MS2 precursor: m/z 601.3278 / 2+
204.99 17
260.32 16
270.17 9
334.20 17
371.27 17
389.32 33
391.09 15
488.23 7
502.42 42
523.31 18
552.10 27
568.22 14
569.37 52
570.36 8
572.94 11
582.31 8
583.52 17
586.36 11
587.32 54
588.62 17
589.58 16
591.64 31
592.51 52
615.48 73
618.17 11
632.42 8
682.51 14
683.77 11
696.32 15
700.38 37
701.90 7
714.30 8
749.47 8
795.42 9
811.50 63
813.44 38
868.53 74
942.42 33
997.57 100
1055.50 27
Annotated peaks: {"260.32": "y2 +IK", "389.32": "y3 +E", "502.42": "y4 +L", "615.48": "y5 +L", "714.30": "y6 +V", "811.50": "y7 +P", "868.53": "y8 +G", "997.57": "y9 +E", "572.94": "y10 2+ +M[Oxidation]", "204.99": "b2 +GM[Oxidation]", "334.20": "b3 +E", "391.09": "b4 +G", "488.23": "b5 +P", "587.32": "b6 +V", "700.38": "b7 +L", "813.44": "b8 +L", "942.42": "b9 +E", "1055.50": "b10 +I", "371.27": "y3-H2O", "795.42": "b8-H2O", "592.51": "prec-H2O 2+"}
Proposed sequence: GM[Oxidation]EGPVLLEIK
Probability correct: 99%
Could also be: n/a
PTMs: oxidation on M2; Theoretical neutral mass: 1200.6424 Da; Explained intensity: 71%; Bonds covered: 10 of 10; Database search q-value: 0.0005; Neutral mass: 1200.641 Da; Order taken from the database: none

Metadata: The analysed material came from Magallana gigas. Recorded for this sample: material: gill mitochondria. Proteolysis: trypsin. The method of fragmentation was CID. Fragments were measured at unit resolution, so match them within 0.5 m/z.